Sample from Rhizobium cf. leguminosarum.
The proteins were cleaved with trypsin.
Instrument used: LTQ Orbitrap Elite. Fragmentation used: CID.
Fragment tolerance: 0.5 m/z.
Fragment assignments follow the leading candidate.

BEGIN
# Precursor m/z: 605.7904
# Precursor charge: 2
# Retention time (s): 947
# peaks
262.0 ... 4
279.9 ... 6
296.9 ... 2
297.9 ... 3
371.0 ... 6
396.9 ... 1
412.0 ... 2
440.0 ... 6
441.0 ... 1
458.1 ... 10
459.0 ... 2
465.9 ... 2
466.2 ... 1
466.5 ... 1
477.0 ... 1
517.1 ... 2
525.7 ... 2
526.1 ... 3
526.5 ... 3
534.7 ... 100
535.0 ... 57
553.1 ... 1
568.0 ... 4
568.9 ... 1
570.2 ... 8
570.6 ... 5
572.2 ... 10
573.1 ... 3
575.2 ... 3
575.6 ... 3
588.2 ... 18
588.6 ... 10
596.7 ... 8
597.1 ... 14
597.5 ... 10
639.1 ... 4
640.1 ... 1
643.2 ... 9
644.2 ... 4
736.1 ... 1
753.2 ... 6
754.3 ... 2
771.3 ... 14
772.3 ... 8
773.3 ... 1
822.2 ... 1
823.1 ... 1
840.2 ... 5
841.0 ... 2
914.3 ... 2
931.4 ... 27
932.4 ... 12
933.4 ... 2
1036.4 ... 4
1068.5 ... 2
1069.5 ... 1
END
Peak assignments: y9 2+ 534.7 | y8 931.4 | y7 771.3 | y8 iso1 932.4 | y5 572.2 | y4 458.1 | precursor-NH3 2+ 597.5 | y6 643.2 | y7 iso1 772.3 | precursor-H2O 2+ 596.7 | y10 2+ 570.2 | b3 279.9 | b4 440.0 | y3 371.0 | b7 753.2 | b8 840.2 | b6 639.1 | b10 1036.4 | b5 568.0 | b3-H2O 262.0 | y6 iso1 644.2 | y5 iso1 573.1 | y9-H2O 2+ 525.7 | y8-NH3 914.3 | b8 iso1 841.0 | y4 iso1 459.0 | b6 iso1 640.1 | b5 iso1 568.9
Rank 1: AAHC[Carbamidomethyl]QANSPVR [99%]
Formula: C48H79N19O16S
Monoisotopic mass: 1209.5673 Da
Mass error: -0.9 ppm
Intensity explained: 66%
Cleavages seen: 9 of 10
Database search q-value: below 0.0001
Measured neutral mass: 1209.566 Da